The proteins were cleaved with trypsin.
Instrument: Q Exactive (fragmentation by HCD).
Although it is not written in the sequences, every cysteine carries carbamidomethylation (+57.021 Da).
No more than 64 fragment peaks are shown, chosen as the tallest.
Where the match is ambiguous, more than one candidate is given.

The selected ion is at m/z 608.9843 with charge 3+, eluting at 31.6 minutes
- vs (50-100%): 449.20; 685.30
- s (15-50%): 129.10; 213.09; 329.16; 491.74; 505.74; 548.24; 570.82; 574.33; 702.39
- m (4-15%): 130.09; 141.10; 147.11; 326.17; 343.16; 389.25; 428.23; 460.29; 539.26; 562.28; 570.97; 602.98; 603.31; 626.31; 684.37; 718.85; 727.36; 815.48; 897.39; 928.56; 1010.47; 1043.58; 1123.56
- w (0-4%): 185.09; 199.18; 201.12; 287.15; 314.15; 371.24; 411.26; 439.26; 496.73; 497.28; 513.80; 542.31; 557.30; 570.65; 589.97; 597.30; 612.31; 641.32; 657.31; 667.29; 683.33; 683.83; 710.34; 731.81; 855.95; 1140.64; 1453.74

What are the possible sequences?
{"FREDHPDLIQNAK[+114.0429]K": 0.99}

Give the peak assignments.
129.10 y1-H2O; 130.09 y1-NH3; 147.11 y1; 185.09 int PD-CO; 213.09 int PD; 287.15 b2-NH3; 326.17 int PDL; 343.16 b5(2+); 371.24 y2-H2O; 389.25 y2; 428.23 int NAK[+114.0429]; 439.26 int PDLI; 449.20 b7(2+); 460.29 y3; 496.73 b8-H2O(2+); 505.74 b8(2+); 548.24 b4; 557.30 y4-NH3; 562.28 b9(2+); 570.82 y9(2+); 574.33 y4; 602.98 parent-H2O(3+); 603.31 parent-NH3(3+); 626.31 b10(2+); 657.31 a5; 667.29 b5-H2O; 683.33 b11(2+); 683.83 b11(2+) 13C; 685.30 b5; 702.39 y5; 710.34 b12-NH3(2+); 718.85 b12(2+); 815.48 y6; 897.39 b7; 928.56 y7; 1010.47 b8; 1043.58 y8; 1123.56 b9; 1140.64 y9

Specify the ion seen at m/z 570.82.
m/z 570.82 represents y9(2+), namely the last 9 residues (PDLIQNAKK), charge 2+.